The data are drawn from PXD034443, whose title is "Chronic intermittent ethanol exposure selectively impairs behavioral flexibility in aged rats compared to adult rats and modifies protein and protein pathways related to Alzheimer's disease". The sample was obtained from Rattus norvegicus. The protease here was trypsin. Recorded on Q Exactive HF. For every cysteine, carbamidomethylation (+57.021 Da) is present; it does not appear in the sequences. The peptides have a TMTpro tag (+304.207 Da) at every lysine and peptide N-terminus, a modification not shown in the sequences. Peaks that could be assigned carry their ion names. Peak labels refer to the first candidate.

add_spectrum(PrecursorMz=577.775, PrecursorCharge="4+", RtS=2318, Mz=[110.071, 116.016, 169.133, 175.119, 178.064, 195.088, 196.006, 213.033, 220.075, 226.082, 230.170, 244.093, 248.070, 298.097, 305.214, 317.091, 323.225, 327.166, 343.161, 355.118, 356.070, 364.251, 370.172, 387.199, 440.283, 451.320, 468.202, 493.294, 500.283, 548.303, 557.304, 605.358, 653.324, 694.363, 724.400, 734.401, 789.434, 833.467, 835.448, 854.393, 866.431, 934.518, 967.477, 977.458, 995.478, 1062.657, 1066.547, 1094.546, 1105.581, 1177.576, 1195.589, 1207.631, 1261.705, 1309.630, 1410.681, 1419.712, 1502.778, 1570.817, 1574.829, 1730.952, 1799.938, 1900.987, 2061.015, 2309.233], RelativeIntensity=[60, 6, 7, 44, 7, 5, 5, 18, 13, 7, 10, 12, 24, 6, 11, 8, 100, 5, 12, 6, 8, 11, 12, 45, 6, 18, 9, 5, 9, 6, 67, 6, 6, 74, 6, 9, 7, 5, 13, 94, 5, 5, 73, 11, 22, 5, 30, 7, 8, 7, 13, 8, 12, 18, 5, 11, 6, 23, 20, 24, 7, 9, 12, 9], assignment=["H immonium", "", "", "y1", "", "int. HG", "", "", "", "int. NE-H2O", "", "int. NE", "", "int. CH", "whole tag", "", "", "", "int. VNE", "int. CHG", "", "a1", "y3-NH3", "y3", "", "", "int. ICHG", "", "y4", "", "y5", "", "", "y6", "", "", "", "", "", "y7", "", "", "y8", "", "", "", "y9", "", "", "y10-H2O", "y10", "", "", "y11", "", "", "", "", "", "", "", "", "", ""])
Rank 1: SCCTSVNEVICHGIPDR (95%); or SCTCSVNEVICHGIPDR (5%)
Calculated monoisotopic mass: 2307.0731 Da; Share of listed intensity explained: 55%